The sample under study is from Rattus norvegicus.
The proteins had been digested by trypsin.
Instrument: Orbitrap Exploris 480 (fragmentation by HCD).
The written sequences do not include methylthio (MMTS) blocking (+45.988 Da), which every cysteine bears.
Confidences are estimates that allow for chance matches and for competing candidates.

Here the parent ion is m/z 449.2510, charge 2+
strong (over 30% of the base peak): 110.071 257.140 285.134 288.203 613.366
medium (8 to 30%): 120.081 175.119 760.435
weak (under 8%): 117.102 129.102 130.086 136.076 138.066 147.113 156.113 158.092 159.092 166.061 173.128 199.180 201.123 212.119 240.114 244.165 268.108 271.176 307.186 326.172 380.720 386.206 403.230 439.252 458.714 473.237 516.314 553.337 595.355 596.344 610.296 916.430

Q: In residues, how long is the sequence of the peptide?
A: Number of residues: 7.

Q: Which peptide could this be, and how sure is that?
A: {"HFPLDLR": "high, 99%"}

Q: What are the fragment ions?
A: y5 613.366, a2 257.140, y2 288.203, b2 285.134, immonium H 110.071, y6 760.435, immonium F 120.081, y1 175.119, b5 610.296, int. PLD 326.172, y5-NH3 596.344, y5 2+ 307.186, y2-NH3 271.176, int. FPLD 473.237, y3 403.230, y5-H2O 595.355, y1-NH3 158.092, int. PLDL 439.252, y3-NH3 386.206, y4 516.314, y6 2+ 380.720

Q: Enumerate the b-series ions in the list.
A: b2 and b5.

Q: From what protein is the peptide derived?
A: AMP deaminase 2 (Ampd2, Q02356), residues 55 to 61 (other genes whose proteins hold it: 1).